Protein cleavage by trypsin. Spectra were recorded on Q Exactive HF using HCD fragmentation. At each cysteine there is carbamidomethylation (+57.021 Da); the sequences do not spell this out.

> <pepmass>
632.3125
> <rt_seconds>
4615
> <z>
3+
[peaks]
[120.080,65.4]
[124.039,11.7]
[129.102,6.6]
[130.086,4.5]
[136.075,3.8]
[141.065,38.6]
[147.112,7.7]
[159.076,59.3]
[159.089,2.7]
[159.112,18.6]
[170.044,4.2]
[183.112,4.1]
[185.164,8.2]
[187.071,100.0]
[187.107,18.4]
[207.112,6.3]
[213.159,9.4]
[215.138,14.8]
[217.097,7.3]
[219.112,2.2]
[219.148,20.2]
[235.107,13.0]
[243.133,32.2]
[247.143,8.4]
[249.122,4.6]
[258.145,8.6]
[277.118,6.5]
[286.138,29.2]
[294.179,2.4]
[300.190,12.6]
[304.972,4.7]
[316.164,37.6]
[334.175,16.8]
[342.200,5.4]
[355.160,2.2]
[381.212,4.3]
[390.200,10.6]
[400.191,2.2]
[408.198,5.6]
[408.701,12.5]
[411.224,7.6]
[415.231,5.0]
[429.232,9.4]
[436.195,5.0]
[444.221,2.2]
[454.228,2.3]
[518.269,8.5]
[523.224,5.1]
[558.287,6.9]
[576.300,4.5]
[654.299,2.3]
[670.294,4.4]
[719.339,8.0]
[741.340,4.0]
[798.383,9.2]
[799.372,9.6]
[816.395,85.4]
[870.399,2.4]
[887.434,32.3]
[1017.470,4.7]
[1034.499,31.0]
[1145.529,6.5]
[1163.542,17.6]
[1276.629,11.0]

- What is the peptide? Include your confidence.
  GEVFSVLEFAPSNHSFK
Chance of being right: 0.99

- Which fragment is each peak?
  b2+: 187.071
y7+: 816.395
imm F: 120.080
a2+: 159.076
internal FAP: 316.164
y8+: 887.434
internal LE: 243.133
y9+: 1034.499
b3+: 286.138
internal VF-CO: 219.148
internal SV-CO: 159.112
internal SV: 187.107
y10+: 1163.542
internal VFS: 334.175
internal LE-CO: 215.138
internal FS: 235.107
internal SVL: 300.190
y7++: 408.701
y11+: 1276.629
internal LEF: 390.200
y7-NH3+: 799.372
internal VL: 213.159
internal SVLE: 429.232
y7-H2O+: 798.383
a3+: 258.145
y4+: 518.269
internal VF: 247.143
internal VL-CO: 185.164
y6+: 719.339
y1+: 147.112
internal FS-H2O: 217.097
y1-H2O+: 129.102
internal EF: 277.118
y10-H2O+: 1145.529
internal FS-CO: 207.112
internal VLE: 342.200
internal PSNHS: 523.224
y9-NH3+: 1017.470
internal EF-CO: 249.122
y1-NH3+: 130.086
internal PSNHSF: 670.294
y3+: 381.212
y8-NH3+: 870.399
y2+: 294.179
y8++: 444.221
internal FA: 219.112
y7-NH3++: 400.191

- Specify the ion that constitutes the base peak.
  m/z 187.071 is due to b2+, that is, the first 2 residues (GE), charge 1+.

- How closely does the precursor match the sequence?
  m/z calculated: 632.3160. Resulting error: -5.5 ppm.